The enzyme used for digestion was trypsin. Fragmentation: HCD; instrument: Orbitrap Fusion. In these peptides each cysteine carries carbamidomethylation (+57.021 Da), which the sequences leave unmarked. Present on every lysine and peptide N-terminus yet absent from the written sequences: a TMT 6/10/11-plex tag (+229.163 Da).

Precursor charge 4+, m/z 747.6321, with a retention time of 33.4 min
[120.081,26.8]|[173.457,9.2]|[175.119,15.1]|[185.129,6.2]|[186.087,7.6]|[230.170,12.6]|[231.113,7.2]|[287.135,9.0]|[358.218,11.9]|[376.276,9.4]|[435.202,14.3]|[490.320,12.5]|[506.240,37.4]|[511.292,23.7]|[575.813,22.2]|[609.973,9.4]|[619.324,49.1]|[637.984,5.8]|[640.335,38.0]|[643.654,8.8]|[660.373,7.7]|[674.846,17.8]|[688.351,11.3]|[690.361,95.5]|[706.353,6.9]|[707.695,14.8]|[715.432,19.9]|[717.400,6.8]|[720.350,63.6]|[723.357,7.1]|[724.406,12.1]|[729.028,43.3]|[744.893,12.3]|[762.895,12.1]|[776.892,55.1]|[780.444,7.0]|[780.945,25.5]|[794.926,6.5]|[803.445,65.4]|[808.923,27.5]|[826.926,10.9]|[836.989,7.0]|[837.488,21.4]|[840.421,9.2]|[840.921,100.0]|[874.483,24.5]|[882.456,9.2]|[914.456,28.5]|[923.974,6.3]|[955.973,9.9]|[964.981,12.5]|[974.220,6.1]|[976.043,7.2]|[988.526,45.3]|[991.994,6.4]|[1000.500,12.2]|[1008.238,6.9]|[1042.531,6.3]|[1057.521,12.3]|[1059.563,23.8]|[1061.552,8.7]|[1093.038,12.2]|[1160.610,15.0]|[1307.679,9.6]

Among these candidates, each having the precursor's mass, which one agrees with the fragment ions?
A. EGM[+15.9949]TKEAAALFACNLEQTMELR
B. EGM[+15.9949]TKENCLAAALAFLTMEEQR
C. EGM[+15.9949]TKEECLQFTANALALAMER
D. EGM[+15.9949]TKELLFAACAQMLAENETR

Option C: EGM[+15.9949]TKEECLQFTANALALAMER. In terms of matched b and y ions, the counts are 3 for A, 6 for B, 22 for C and 3 for D.

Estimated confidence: 99%
Assignments: imm F at 120.081 | y1 at 175.119 | internal AL at 185.129 | internal AN at 186.087 | tag ion at 230.170 | y2-17 at 287.135 | y3 at 435.202 | y4 at 506.240 | b5^2+ at 511.292 | b6^2+ at 575.813 | y5 at 619.324 | b7^2+ at 640.335 | y6 at 690.361 | internal TKEE at 717.400 | b8^2+ at 720.350 | b9^2+ at 776.892 | y7 at 803.445 | b10^2+ at 840.921 | y8 at 874.483 | b11^2+ at 914.456 | b12-18^2+ at 955.973 | b12^2+ at 964.981 | y9 at 988.526 | b13-17^2+ at 991.994 | b13^2+ at 1000.500 | y10-17 at 1042.531 | b14^2+ at 1057.521 | y10 at 1059.563 | b15^2+ at 1093.038 | y11 at 1160.610 | y12 at 1307.679